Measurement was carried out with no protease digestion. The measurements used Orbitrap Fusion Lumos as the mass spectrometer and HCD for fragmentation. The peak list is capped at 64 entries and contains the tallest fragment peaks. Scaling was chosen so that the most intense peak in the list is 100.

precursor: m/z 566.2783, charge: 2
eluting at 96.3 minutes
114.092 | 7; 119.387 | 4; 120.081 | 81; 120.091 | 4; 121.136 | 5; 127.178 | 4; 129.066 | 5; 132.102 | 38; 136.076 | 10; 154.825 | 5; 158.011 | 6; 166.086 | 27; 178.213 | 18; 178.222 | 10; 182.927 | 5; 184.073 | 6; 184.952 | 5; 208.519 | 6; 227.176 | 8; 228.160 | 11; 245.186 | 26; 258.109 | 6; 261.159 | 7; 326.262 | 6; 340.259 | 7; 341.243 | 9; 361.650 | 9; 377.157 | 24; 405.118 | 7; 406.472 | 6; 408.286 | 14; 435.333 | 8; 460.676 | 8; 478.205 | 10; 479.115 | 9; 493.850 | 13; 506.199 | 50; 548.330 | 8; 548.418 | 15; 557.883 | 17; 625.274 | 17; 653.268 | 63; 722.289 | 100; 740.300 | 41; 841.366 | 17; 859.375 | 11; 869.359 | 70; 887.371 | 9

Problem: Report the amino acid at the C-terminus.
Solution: It is leucine or isoleucine (L/I).

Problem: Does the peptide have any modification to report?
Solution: Yes, it is modified: cyclisation to pyroglutamate on the N-terminus.

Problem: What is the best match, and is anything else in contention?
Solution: (-17.03)-QHQEFSFLL (prob. 99%)

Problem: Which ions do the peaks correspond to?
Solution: [(722.29, "b6-H2O"), (120.08, "Imm-F"), (869.36, "b7-H2O"), (653.27, "b5"), (506.20, "b4"), (740.30, "b6"), (132.10, "y1"), (245.19, "y2"), (377.16, "b3"), (625.27, "a5"), (859.38, "a7"), (478.21, "a4"), (887.37, "b7"), (361.65, "b6-H2O++"), (227.18, "y2-H2O"), (114.09, "y1-H2O"), (261.16, "internal FL"), (258.11, "internal QE")]

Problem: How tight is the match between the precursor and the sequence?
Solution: Calculated m/z: 566.2771; error: +2.1 ppm.

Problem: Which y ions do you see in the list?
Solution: y1 and y2.

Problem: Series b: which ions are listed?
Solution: b3, b4, b5, b6 and b7.

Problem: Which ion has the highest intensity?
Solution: Peak at m/z 722.289, assigned b6-H2O: the first 6 residues (QHQEFS), charge 1+ after loss of water.